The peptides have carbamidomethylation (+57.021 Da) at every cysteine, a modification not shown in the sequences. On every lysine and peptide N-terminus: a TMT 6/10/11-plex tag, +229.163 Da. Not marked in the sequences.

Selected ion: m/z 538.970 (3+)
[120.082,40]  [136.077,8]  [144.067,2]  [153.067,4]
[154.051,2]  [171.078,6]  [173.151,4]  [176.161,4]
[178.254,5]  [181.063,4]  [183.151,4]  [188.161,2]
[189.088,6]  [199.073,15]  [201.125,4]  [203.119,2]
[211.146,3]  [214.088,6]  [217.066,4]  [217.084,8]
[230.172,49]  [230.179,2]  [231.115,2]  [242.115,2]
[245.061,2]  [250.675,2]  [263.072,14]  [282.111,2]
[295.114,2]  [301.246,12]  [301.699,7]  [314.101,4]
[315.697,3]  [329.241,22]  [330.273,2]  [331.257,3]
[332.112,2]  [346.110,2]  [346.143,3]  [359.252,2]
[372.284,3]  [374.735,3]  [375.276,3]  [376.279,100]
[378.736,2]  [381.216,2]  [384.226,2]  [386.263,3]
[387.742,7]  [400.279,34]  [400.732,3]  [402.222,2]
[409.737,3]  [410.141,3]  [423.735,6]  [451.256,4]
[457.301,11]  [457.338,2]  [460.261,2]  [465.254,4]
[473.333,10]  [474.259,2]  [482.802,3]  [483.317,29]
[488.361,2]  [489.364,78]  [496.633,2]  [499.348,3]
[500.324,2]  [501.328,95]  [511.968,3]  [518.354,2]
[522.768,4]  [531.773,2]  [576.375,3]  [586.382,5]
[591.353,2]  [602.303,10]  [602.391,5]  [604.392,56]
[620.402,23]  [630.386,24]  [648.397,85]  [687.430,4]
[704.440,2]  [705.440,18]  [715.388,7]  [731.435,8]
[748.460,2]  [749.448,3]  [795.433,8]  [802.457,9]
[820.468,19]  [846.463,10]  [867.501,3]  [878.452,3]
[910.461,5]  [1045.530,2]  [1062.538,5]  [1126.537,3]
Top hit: VATFM(+15.99)DTDLK
Confidence: confident, 99%
Competing matches: nothing close
Explained intensity: 79%
Bonds covered: 9 of 9
Measured neutral mass: 1613.888 Da
Order not fixed by the main ion series: none
Fragment annotation:
imm F 120.082
int. DT-CO 189.088
int. DT-H2O 199.073
int. DT 217.084
intact tag 230.172
int. M(+15.99)D 263.072
int. FM(+15.99) 295.114
a1 301.246
int. DTD-H2O 314.101
b1 329.241
int. DTD 332.112
y1-NH3 359.252
a2 372.284
y1 376.279
b2 400.279
y5-NH3²⁺ 402.222
int. FM(+15.99)D 410.141
a3 473.333
b3-H2O 483.317
y2 489.364
b3 501.328
y3-H2O 586.382
y3 604.392
a4 620.402
b4-H2O 630.386
b4 648.397
y4-H2O 687.430
y4 705.440
b5-CH4SO 731.435
b5 795.433
y5-H2O 802.457
y5 820.468
b6-CH4SO 846.463
b6 910.461
b8-CH4SO 1062.538
b8 1126.537

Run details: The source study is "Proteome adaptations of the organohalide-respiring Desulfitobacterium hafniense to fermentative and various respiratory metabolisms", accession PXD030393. This sample is of Desulfitobacterium hafniense DCB-2 origin. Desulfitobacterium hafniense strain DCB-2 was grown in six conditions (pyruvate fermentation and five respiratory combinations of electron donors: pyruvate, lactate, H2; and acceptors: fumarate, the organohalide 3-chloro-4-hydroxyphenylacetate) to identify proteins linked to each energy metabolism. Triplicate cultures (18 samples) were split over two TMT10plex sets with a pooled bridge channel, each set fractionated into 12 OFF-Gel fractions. The sample: strain: DCB-2; material: cells; extract: OFF-Gel peptide fraction; fraction: 01. The proteins underwent trypsin digestion. Mass spectrometer: Orbitrap Fusion Lumos. Fragmentation method: HCD.